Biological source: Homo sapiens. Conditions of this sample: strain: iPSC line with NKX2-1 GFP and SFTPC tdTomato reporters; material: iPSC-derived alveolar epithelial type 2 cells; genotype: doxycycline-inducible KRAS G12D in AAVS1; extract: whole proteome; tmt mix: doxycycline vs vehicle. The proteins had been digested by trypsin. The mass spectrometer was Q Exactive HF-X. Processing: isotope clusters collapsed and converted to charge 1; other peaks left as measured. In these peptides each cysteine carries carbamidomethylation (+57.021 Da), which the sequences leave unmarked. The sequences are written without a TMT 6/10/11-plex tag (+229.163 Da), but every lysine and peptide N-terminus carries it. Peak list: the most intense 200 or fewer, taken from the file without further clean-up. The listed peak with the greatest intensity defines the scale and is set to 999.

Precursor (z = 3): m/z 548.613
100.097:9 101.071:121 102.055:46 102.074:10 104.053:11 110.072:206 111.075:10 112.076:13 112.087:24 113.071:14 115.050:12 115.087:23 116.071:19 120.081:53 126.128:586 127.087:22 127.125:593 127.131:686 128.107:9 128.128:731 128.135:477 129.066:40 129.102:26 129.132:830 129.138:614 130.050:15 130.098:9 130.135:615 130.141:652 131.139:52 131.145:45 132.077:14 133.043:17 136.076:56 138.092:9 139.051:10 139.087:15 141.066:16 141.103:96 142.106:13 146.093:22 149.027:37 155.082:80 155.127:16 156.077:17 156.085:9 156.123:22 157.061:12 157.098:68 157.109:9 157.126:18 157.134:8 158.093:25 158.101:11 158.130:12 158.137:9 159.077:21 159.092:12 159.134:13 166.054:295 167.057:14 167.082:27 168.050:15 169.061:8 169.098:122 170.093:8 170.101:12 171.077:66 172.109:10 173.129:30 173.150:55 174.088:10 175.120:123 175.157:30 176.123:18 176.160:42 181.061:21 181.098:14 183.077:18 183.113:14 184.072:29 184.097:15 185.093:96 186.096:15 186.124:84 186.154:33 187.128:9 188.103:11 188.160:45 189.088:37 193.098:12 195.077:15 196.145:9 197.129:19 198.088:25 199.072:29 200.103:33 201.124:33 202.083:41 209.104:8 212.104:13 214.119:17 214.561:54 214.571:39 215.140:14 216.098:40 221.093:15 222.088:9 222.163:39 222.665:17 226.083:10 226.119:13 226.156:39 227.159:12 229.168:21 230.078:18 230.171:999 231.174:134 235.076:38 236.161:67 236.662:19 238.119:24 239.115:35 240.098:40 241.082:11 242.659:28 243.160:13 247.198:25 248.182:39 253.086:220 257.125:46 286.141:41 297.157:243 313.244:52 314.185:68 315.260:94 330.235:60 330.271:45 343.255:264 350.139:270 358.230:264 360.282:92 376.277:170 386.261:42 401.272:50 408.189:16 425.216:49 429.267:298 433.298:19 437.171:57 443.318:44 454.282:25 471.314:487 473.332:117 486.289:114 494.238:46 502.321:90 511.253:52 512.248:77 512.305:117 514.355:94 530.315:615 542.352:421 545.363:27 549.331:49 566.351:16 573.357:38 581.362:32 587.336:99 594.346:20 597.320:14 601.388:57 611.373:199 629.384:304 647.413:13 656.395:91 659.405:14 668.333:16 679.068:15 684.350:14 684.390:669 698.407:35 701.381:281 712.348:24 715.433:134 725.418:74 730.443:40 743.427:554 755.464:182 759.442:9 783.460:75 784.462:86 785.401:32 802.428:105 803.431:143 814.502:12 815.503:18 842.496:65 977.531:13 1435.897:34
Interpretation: QATPGVPAQQSPSM[Oxidation]
ID confidence: very high
Chemical formula: C66[13C]4H115N18[15N]O24S
Calculated mass: 1642.8188 Da
Share of listed intensity explained: 58%
Bonds covered: 9 of 13
Source protein: Lysine-specific histone demethylase 1A (KDM1A, O60341)
Position in protein: 839-852
Residues the ladder does not order: P4-G5, P7-Q10
Assignments: 166.054 [y1]; 253.086 [y2]; 350.139 [y3]; 437.171 [y4]; 358.230 [b1]; 429.267 [b2]; 530.315 [b3]; 684.390 [b5]; 783.460 [b6]; 102.055 [y1-64]; 189.088 [y2-64]; 235.076 [y2-18]; 286.141 [y3-64]; 512.305 [b3-18]; 330.235 [a1]; 401.272 [a2]; 502.321 [a3]; 656.395 [a5]; 755.464 [a6]; 297.157 [internal PAQ]; 425.216 [internal PAQQ]; 512.248 [internal PAQQS]; 101.071 [immonium Q]; 104.053 [immonium M]; 230.171 [cleaved tag]; 126.128 [tag reporter]; 127.125 [tag reporter]; 127.131 [tag reporter]; 128.128 [tag reporter]; 128.135 [tag reporter]; 129.132 [tag reporter]; 129.138 [tag reporter]; 130.135 [tag reporter]; 130.141 [tag reporter]; 131.139 [tag reporter]; 131.145 [tag reporter]; 102.074 [immonium Q isotope]; 167.057 [y1 isotope]; 231.174 [cleaved tag isotope]